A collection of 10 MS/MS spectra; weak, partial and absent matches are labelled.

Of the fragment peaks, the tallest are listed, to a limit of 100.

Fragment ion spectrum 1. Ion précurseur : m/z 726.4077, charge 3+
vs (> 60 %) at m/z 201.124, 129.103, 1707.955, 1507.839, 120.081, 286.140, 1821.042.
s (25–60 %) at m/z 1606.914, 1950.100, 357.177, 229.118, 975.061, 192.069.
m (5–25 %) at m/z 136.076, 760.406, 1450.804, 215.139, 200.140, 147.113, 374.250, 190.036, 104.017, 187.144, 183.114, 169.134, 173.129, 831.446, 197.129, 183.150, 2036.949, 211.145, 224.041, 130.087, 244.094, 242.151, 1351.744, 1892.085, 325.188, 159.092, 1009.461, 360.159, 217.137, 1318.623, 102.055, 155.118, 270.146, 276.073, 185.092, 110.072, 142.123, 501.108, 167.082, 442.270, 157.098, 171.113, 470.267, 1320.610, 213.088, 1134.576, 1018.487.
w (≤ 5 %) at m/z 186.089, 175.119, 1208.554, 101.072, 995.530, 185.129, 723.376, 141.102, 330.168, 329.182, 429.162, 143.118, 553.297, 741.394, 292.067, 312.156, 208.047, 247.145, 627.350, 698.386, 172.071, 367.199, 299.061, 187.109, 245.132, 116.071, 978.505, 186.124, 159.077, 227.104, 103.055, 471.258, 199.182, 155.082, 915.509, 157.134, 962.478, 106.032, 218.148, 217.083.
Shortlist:
* DLGALTVGVVTRPFTFEGR[Methyl]K	0.85
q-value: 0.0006
Fragment ions: 102.055: Imm-E, 120.081: Imm-F, 129.103: y1-H2O, 130.087: y1-NH3, 143.118: int. LG-CO, 147.113: y1, 157.098: int. VG, 157.134: int. AL-CO, 171.113: int. LG, 185.129: int. AL, 187.144: int. LT-CO, 197.129: int. LT-H2O, 201.124: a2, 215.139: int. LT, 229.118: b2, 242.151: int. LGA, 286.140: b3, 329.182: a4, 357.177: b4, 367.199: y6-H2O++, 374.250: y3, 442.270: a5, 470.267: b5, 553.297: b6-H2O, 975.061: y18++, 978.505: y8-NH3, 995.530: y8, 1351.744: y11, 1450.804: y12, 1507.839: y13, 1606.914: y14, 1707.955: y15, 1821.042: y16, 1892.085: y17

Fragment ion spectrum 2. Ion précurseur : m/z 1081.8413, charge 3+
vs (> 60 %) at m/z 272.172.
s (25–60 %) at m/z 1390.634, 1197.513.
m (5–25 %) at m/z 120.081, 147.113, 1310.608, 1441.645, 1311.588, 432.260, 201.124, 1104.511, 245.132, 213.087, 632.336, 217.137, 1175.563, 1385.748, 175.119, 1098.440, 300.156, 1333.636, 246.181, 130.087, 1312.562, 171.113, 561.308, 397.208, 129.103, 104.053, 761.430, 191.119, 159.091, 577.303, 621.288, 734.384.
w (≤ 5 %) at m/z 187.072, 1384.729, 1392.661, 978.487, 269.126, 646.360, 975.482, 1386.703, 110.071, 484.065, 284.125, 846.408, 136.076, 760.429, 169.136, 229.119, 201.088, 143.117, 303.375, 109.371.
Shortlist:
* AFNEDPDTHAVIMIGEIGGTAEE[Methyl]EAAEWVK	0.15
* AFNEDPDTHAVIMIGEIGGTAEEE[Methyl]AAEWVK	0.15
Too few site-determining ions to place the modification firmly.
Fragment ions, assuming the first: 104.053: Imm-M, 110.071: Imm-H, 120.081: Imm-F, 129.103: y1-H2O, 130.087: y1-NH3, 143.117: int. AV-CO, 147.113: y1, 159.091: Imm-W, 171.113: int. AV, 187.072: int. GE, 191.119: a2, 201.088: int. AE, 213.087: int. DP, 217.137: int. IM-CO, 245.132: int. IM, 246.181: y2, 300.156: int. IGE, 432.260: y3, 561.308: y4, 632.336: y5, 975.482: y8, 1098.440: b10, 1104.511: y9, 1175.563: y10, 1197.513: b11, 1310.608: b12, 1333.636: y12, 1390.634: y13, 1441.645: b13

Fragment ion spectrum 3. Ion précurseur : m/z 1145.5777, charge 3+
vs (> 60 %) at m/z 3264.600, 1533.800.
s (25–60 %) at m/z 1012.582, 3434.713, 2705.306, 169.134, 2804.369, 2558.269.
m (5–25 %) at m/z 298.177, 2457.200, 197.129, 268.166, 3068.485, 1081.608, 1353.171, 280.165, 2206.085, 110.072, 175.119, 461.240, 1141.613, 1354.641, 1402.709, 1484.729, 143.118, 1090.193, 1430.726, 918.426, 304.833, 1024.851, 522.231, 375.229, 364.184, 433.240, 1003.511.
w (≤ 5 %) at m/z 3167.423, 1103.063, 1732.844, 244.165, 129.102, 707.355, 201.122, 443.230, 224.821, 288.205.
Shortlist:
* GLPVTYVFTHDSIAVGEDGPTHEPVEQLASLR	0.90
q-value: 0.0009
Fragment ions: 110.072: Imm-H, 143.118: a2, 169.134: int. PV-CO, 175.119: y1, 197.129: int. PV, 201.122: int. VT, 268.166: b3, 280.165: int. PVT-H2O, 288.205: y2, 298.177: int. PVT, 364.184: int. VTY, 375.229: y3, 461.240: int. PVTY, 1012.582: y9, 1103.063: y21++, 1141.613: y10, 1353.171: y25++, 1402.709: y26++, 1430.726: b13, 1533.800: y14, 2457.200: y23, 2558.269: y24, 2705.306: y25, 2804.369: y26, 3068.485: y28, 3264.600: y30, 3434.713: precursor

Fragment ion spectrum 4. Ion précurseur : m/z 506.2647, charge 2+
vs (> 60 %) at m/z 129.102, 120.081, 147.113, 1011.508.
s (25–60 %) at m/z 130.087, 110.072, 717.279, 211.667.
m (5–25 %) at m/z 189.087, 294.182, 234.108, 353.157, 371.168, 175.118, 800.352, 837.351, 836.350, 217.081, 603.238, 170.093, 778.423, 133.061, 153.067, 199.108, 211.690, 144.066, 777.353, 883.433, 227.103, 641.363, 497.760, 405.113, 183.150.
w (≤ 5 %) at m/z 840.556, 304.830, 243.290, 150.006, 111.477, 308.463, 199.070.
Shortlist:
* KGNVEIHTN	0.80
Fragment ions: 110.072: Imm-H, 133.061: y1, 217.081: y2-NH3, 234.108: y2, 353.157: y3-H2O, 371.168: y3, 641.363: b6, 778.423: b7, 883.433: y8

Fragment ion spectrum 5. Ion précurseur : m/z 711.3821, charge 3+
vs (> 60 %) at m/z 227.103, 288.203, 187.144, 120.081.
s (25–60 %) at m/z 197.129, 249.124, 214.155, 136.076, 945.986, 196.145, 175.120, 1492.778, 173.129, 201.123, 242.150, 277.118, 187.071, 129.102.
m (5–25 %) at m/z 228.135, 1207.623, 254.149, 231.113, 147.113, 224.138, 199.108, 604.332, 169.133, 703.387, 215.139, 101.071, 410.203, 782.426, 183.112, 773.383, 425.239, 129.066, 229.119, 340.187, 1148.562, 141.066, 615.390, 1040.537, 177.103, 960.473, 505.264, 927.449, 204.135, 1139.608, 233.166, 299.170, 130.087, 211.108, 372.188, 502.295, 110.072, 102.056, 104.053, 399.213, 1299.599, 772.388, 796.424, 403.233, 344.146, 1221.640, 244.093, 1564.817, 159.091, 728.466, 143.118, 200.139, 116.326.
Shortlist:
* EGIQLVSGGTDN[Ammonia-loss]HLILVDLR	0.65
Fragment ions: 101.071: Imm-Q, 102.056: a1, 110.072: Imm-H, 175.120: y1, 187.071: b2, 288.203: y2, 403.233: y3, 410.203: b4-H2O, 502.295: y4, 615.390: y5, 703.387: y13++, 728.466: y6, 796.424: y15++, 1492.778: y14

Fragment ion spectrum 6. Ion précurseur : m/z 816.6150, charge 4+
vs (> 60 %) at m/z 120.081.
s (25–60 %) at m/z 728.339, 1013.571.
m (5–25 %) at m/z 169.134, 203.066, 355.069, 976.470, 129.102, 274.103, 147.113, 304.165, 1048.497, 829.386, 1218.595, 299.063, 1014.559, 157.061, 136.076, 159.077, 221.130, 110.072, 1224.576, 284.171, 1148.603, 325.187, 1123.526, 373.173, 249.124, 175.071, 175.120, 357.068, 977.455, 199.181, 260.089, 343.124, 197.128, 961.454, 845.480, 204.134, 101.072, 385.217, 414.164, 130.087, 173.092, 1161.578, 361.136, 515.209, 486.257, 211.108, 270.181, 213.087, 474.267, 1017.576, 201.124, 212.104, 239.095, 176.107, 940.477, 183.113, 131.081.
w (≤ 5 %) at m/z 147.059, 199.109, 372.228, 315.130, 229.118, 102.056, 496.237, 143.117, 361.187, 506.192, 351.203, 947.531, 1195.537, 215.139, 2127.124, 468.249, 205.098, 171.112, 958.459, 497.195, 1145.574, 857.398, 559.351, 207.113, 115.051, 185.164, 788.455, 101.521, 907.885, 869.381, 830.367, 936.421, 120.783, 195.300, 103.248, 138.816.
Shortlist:
* SDGTATPVQN[+0.9840]GDRSPFC[+71.0371]SFTFFTPDMTHK	0.85
Fragment ions: 101.072: Imm-Q, 110.072: Imm-H, 120.081: Imm-F, 129.102: y1-H2O, 130.087: y1-NH3, 147.113: y1, 175.071: a2, 203.066: b2, 260.089: b3, 274.103: int. DGT, 284.171: y2, 325.187: int. PVQ, 343.124: b4-H2O, 361.136: b4, 385.217: y3, 414.164: b5-H2O, 515.209: b6-H2O, 728.339: y6, 829.386: y7, 857.398: b9, 958.459: y8-H2O, 976.470: y8, 1123.526: y9, 1224.576: y10

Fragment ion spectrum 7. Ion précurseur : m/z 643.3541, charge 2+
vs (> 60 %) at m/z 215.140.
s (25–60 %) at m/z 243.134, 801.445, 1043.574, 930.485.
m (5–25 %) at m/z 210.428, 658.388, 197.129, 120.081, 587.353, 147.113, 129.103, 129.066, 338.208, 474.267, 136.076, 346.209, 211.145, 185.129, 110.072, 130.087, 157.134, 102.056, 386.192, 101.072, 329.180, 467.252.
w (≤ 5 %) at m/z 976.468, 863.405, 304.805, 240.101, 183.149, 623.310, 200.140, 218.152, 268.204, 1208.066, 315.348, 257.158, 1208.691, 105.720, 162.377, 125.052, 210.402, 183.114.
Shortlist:
* EILEE[Methyl]ALQQAK	0.90
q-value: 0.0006
Fragment ions: 101.072: Imm-Q, 102.056: a1, 129.103: y1-H2O, 130.087: y1-NH3, 147.113: y1, 157.134: int. AL-CO, 185.129: int. AL, 200.140: y2-H2O, 215.140: a2, 218.152: y2, 243.134: b2, 329.180: y3-NH3, 338.208: b3-H2O, 346.209: y3, 386.192: int. LEE[Methyl], 467.252: b4-H2O, 474.267: y4, 587.353: y5, 658.388: y6, 801.445: y7, 930.485: y8, 1043.574: y9

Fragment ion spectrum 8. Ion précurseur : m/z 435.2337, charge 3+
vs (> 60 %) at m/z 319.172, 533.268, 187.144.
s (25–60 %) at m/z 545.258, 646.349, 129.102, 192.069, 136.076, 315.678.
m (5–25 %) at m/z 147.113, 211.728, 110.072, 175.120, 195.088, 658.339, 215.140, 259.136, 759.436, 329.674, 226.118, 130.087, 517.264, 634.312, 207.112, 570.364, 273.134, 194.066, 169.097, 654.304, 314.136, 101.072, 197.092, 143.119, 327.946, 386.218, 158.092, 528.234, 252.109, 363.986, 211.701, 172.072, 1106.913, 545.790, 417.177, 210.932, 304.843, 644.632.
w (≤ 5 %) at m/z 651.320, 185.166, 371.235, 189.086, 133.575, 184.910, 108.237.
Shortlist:
* VNHGHILVDGSR	0.99
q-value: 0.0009
Fragment ions: 110.072: Imm-H, 158.092: y1-NH3, 175.120: y1, 195.088: int. HG, 197.092: b2-NH3, 252.109: int. NH, 273.134: b5++, 319.172: y3, 329.674: b6++, 386.218: b7++, 417.177: y4-NH3, 517.264: a5, 528.234: b5-NH3, 533.268: y5, 545.258: b5, 545.790: y10++, 646.349: y6, 658.339: b6, 759.436: y7

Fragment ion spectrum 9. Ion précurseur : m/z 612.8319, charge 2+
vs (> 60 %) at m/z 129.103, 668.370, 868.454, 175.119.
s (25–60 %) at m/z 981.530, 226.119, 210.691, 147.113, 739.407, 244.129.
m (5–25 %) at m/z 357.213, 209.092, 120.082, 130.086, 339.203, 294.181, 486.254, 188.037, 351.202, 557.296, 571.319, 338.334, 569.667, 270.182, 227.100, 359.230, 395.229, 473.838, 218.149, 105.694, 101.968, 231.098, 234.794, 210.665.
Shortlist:
* N[Deamidated]KLEAPAPIDR	0.99
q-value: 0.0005
Fragment ions: 175.119: y1, 226.119: b2-H2O, 227.100: b2-NH3, 244.129: b2, 339.203: b3-H2O, 357.213: b3, 486.254: b4, 557.296: b5, 571.319: y5, 668.370: y6, 739.407: y7, 868.454: y8, 981.530: y9

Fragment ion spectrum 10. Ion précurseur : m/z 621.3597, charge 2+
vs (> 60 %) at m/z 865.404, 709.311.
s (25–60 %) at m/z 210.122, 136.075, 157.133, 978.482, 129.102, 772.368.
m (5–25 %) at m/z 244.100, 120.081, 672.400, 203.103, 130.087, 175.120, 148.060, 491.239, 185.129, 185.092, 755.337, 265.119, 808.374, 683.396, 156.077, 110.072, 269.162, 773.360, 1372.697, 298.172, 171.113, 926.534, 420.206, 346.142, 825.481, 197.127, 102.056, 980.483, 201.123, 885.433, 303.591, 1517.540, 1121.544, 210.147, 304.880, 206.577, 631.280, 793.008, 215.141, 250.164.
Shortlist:
* TTLTAAITTVLH	0.90
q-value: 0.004
Fragment ions: 110.072: Imm-H, 156.077: y1, 185.092: b2-H2O, 203.103: b2, 269.162: y2, 298.172: b3-H2O, 672.400: b7, 683.396: y6, 825.481: y8, 926.534: y9

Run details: This sample is of Bacillus subtilis subsp. subtilis str. 168 origin. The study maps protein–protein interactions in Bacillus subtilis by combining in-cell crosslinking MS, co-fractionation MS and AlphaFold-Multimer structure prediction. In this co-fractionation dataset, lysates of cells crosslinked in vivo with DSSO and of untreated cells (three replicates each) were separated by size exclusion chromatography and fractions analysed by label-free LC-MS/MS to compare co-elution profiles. Proteolytic enzyme: trypsin. Instrument | Q Exactive.